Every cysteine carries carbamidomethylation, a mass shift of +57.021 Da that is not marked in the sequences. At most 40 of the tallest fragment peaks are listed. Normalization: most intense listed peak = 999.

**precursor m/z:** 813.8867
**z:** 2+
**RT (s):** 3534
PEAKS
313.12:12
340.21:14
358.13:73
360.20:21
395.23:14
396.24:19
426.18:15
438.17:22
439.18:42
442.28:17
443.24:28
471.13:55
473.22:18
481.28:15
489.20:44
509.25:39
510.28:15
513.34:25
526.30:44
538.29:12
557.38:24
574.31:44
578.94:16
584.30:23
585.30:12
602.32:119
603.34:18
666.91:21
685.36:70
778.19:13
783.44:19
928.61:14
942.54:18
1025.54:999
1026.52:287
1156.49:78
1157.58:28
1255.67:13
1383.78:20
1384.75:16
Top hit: LEDLMPENPSEQPK (99%)
Mods: none; Intensity explained: 78%; Backbone bonds with an ion: 4 of 13; Taxon: Mesomycoplasma hyopneumoniae; Neutral mass: 1625.759 Da
Peak identities: 340.21: b3-H2O, 358.13: b3, 443.24: a4, 471.13: b4, 513.34: y9++, 574.31: a5, 584.30: b5-H2O, 602.32: b5, 603.34: b5 isotope, 685.36: y6, 1025.54: y9, 1026.52: y9 isotope, 1156.49: y10, 1157.58: y10 isotope

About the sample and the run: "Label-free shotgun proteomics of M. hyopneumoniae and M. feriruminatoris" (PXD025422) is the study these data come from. Species listed for the study: Mesomycoplasma hyopneumoniae 232 and Mycoplasma feriruminatoris. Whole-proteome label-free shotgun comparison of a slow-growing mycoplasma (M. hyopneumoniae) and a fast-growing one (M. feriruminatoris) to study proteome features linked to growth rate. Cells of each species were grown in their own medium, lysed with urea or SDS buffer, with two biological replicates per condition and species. Conditions of this sample: strain: 232; material: cells; medium: Hayflick medium without glucose with 0.5% sodium pyruvate; time: 48 h growth. Protease used: trypsin. Instrument: LTQ Orbitrap Velos (fragmentation by CID). Low-resolution MS/MS; allow 0.5 m/z on fragment masses.